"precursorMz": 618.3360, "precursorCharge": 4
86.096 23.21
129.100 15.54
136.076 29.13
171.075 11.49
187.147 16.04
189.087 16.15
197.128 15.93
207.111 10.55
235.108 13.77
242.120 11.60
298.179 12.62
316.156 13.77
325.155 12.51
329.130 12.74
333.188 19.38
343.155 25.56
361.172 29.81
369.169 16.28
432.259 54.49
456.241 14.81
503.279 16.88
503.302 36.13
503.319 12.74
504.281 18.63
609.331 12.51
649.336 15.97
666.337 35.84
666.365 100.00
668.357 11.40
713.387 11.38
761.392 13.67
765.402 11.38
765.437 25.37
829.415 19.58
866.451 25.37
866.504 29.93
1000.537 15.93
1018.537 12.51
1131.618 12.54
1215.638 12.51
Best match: STATISGLKPGVDYTITVYAVTGR [probable]
Modifications: none
Theoretical neutral mass: 2469.3115 Da
Error: +1.4 ppm
Intensity explained: 53%
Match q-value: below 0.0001
Taxon: Homo sapiens
Measured neutral mass: 2469.315 Da
Peak labels:
86.096 23.21 imm(L/I)
129.100 15.54 unassigned
136.076 29.13 imm(Y)
171.075 11.49 b2-18
187.147 16.04 unassigned
189.087 16.15 b2
197.128 15.93 unassigned
207.111 10.55 unassigned
235.108 13.77 int(YA)
242.120 11.60 unassigned
298.179 12.62 unassigned
316.156 13.77 y3-17
325.155 12.51 unassigned
329.130 12.74 unassigned
333.188 19.38 y3
343.155 25.56 b4-18
361.172 29.81 b4
369.169 16.28 unassigned
432.259 54.49 y4
456.241 14.81 b5-18
503.279 16.88 unassigned
503.302 36.13 y5
503.319 12.74 unassigned
504.281 18.63 unassigned
609.331 12.51 unassigned
649.336 15.97 y6-17
666.337 35.84 unassigned
666.365 100.00 y6
668.357 11.40 unassigned
713.387 11.38 b8-18
761.392 13.67 unassigned
765.402 11.38 unassigned
765.437 25.37 y7
829.415 19.58 unassigned
866.451 25.37 unassigned
866.504 29.93 unassigned
1000.537 15.93 unassigned
1018.537 12.51 unassigned
1131.618 12.54 unassigned
1215.638 12.51 unassigned

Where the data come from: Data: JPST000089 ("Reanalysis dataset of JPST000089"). Species of origin: Homo sapiens. Protein digestion was performed with trypsin. Acquisition instrument: TripleTOF 5600.